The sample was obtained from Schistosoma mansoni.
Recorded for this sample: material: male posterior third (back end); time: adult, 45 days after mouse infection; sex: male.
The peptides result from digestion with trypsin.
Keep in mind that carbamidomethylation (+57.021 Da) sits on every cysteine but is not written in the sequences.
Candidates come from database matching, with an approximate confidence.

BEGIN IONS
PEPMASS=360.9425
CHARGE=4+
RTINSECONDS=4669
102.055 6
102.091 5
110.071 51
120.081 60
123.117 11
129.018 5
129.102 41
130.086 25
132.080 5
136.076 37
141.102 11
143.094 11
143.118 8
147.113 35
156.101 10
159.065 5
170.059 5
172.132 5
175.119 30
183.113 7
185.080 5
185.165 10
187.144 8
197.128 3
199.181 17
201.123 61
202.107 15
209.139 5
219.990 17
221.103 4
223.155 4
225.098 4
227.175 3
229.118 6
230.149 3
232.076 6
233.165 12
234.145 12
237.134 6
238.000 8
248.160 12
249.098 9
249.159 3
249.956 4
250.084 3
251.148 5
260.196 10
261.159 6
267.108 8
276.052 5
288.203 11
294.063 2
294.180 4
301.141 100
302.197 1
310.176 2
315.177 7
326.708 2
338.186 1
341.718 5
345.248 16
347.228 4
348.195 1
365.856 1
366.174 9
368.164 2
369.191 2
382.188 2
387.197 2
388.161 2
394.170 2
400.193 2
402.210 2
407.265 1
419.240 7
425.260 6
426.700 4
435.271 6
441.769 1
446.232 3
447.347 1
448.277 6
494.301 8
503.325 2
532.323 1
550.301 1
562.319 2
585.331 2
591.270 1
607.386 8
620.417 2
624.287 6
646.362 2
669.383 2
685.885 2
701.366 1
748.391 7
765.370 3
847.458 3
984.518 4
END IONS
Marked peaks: y1 +K = 147.113, y2 +T = 248.160, y4 +SI = 448.277, y5 +H = 585.331, y6 +Y = 748.391, y7 +V = 847.458, y8 +H = 984.518, b2 +DI = 229.118, y1-H2O = 129.102, y1-NH3 = 130.086, y2-H2O = 230.149, b3-H2O = 310.176, a2 = 201.123, internal VEH = 366.174, internal YHS = 388.161, internal HVY = 400.193, imm E = 102.055, imm H = 110.071, imm Y = 136.076
Proposed peptide: DIVEHVYHSITK (99%)
Modified residues: none
Theoretical neutral mass: 1439.7409 Da
Precursor error: +0.0 ppm
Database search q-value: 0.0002
Source protein: Acyl carrier protein (G4VSN6)
Measured neutral mass: 1439.741 Da